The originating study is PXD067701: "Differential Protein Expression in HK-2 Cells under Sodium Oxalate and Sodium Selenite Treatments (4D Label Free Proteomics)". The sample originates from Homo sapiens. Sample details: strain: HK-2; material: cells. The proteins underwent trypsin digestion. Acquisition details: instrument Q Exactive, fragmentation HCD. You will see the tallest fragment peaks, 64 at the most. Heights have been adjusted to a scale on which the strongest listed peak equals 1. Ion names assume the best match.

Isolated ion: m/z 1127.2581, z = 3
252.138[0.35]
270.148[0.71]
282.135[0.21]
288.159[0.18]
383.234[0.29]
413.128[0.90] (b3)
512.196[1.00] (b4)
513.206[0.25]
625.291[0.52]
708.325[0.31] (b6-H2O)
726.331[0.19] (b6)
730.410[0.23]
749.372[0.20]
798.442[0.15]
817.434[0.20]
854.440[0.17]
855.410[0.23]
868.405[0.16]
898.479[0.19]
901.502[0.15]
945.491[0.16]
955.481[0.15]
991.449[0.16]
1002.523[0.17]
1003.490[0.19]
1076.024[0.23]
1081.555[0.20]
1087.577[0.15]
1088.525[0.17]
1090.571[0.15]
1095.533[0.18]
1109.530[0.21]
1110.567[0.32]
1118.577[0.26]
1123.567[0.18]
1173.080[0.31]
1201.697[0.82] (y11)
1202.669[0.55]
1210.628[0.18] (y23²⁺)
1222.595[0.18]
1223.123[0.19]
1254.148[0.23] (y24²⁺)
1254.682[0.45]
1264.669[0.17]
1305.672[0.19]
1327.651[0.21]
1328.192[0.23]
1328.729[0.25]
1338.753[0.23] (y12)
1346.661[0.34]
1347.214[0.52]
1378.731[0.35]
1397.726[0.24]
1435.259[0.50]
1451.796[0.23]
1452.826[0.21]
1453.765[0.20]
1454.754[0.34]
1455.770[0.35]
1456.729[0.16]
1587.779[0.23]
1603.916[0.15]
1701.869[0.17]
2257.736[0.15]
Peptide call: DC[Carbamidomethyl]HVLTFSSSGSVSDHLVLHPQLATGNFIIK, probability 60%